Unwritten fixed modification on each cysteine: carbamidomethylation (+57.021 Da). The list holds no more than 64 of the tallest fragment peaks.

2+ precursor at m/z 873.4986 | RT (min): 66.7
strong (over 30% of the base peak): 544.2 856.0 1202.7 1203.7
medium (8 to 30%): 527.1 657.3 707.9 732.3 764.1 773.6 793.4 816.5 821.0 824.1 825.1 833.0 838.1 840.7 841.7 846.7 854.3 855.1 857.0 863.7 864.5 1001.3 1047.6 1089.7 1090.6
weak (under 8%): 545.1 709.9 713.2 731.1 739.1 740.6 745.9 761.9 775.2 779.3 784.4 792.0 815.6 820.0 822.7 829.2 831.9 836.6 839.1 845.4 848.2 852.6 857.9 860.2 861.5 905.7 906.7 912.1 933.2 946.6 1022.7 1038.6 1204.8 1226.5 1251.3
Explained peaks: 544.2 = y5 | 657.3 = y6 +I | 1089.7 = b12 | 1202.7 = b13 +I | 764.1 = b16²⁺ +PNI | 821.0 = b17²⁺ +N | 864.5 = precursor-H2O²⁺ | 545.1 = y5 M+1 | 1090.6 = b12 M+1 | 1203.7 = b13 M+1
Peptide candidates:
1) LLAGVTIAHGGVIPNINS - 70%
2) none of these - 30%

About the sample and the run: Proteins were subjected to digestion with trypsin. Note that fragmentation was by CID. Fragment m/z values are accurate only to about 0.5.